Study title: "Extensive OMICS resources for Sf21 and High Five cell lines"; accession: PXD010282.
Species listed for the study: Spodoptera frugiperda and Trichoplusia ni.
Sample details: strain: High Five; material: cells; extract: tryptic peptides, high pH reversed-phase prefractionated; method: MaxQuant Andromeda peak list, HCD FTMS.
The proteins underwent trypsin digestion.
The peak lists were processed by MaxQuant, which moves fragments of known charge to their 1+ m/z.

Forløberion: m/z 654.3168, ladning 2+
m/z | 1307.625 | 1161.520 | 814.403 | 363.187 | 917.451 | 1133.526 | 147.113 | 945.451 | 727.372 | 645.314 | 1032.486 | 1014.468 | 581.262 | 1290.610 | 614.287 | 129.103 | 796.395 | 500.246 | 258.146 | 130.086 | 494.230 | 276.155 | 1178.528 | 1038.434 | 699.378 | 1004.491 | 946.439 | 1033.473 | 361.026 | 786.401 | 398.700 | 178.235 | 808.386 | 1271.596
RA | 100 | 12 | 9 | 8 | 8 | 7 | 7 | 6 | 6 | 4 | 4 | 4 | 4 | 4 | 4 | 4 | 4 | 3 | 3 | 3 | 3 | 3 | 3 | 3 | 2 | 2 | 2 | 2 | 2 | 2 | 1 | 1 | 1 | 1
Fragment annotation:
mz,ion
147.113,y1
276.155,y2
363.187,y3
494.230,y4
581.262,y5
808.386,y7
1038.434,y9
500.246,b4
614.287,b5
727.372,b6
814.403,b7
945.451,b8
1032.486,b9
1161.520,b10
129.103,y1-H2O
130.086,y1-NH3
258.146,y2-H2O
796.395,b7-H2O
398.700,b7-H2O^2
1014.468,b9-H2O
699.378,a6
917.451,a8
1133.526,a10
645.314,p-H2O^2
1307.625,p
Best match: LRDDNISMSEK
ID confidence: 99%
Alternatives: none
Modified residues: none | Calculated mass: 1306.6187 Da | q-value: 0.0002